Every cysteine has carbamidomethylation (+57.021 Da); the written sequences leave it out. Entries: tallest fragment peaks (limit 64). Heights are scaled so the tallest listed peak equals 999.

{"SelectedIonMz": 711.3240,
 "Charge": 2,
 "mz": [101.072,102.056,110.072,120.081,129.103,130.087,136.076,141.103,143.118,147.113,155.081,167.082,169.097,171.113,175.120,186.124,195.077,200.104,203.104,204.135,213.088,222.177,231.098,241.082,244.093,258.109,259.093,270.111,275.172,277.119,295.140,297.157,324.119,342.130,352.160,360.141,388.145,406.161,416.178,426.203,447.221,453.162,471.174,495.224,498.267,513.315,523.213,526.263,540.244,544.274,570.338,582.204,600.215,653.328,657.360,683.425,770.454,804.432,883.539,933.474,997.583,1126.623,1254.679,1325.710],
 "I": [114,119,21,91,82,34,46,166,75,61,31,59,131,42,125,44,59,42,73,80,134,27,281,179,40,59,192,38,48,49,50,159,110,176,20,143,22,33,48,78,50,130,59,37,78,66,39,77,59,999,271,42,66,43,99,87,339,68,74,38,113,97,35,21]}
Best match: EETEEFIPGS(fo)AGK (90%)
PTMs: formylation on S10; Molecular formula: C61H92N14O25; Monoisotopic mass: 1420.6358 Da; Mass error: -1.7 ppm; Intensity explained: 50%; Backbone bonds with an ion: 10 of 12; Source protein: Hyaluronan/mRNA-binding protein domain-containing protein (SMACR_05296, A0A8S8ZNC7); Protein positions: 223-235; Taxon: Sordaria macrospora
Peak identities:
102.056	a1
120.081	imm(F)
129.103	y1-H2O
130.087	y1-NH3
147.113	y1
155.081	PG internal
186.124	y2-H2O
204.135	y2
231.098	a2
241.082	b2-H2O
244.093	GS(fo)A internal
259.093	b2
270.111	PGS(fo) internal
275.172	y3
277.119	EF internal
342.130	b3-H2O
360.141	b3
406.161	EEF internal
447.221	y5
471.174	b4-H2O
526.263	y6-H2O
544.274	y6
600.215	b5-H2O
657.360	y7
804.432	y8
933.474	y9

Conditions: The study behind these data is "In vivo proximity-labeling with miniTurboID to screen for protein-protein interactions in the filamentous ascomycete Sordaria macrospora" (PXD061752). Source organism: Sordaria macrospora. Recorded for this sample: material: mycelium, biotin affinity-enriched proteins; medium: Biomalt maize medium. Protease: trypsin. Note that the instrument was Q Exactive HF. Fragment peaks have been charge-reduced to 1+ wherever their charge could be determined.